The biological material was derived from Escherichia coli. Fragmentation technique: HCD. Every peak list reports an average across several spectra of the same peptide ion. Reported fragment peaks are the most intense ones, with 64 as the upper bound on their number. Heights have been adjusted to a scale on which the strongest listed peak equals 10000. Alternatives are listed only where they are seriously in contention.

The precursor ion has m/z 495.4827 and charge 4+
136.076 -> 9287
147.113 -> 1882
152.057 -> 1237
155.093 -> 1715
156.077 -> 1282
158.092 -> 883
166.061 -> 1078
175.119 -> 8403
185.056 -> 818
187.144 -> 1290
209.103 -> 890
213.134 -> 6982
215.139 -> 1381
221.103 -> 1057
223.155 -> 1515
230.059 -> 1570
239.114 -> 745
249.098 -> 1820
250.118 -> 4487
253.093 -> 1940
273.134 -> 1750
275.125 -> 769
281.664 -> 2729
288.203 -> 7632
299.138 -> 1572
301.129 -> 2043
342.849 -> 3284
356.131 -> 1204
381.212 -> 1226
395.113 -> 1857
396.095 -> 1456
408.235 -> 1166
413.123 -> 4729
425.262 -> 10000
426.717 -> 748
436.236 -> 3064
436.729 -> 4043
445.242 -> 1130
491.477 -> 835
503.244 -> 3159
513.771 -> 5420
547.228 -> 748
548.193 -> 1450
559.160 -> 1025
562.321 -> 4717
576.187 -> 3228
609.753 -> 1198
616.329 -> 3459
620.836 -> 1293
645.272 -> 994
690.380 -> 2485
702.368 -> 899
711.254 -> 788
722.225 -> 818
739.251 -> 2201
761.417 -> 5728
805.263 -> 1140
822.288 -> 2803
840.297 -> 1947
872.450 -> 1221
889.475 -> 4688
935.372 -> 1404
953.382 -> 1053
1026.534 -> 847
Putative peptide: C[Carbamidomethyl]DHYYTLHQAQHHLR
ID confidence: firm
Also possible: none
Modified residues: carbamidomethylation on C1
Intensity explained: 75%
Order taken from the database: C1-D2
What each peak is: 175.119: y1 | 288.203: y2 | 425.262: y3 | 213.134: y3²⁺ | 562.321: y4 | 281.664: y4²⁺ | 690.380: y5 | 761.417: y6 | 381.212: y6²⁺ | 889.475: y7 | 445.242: y7²⁺ | 1026.534: y8 | 513.771: y8²⁺ | 342.849: y8³⁺ | 620.836: y10²⁺ | 702.368: y11²⁺ | 426.717: y13⁴⁺ | 413.123: b3 | 576.187: b4 | 739.251: b5 | 840.297: b6 | 953.382: b7 | 609.753: b9²⁺ | 645.272: b10²⁺ | 158.092: y1-NH3 | 408.235: y3-NH3 | 872.450: y7-NH3 | 436.729: y7-NH3²⁺ | 395.113: b3-H2O | 822.288: b6-H2O | 935.372: b7-H2O | 548.193: a4 | 711.254: a5 | 187.144: int TL-CO | 215.139: int TL | 253.093: int DH | 273.134: int HY-CO | 275.125: int HH | 301.129: int HY | 136.076: imm Y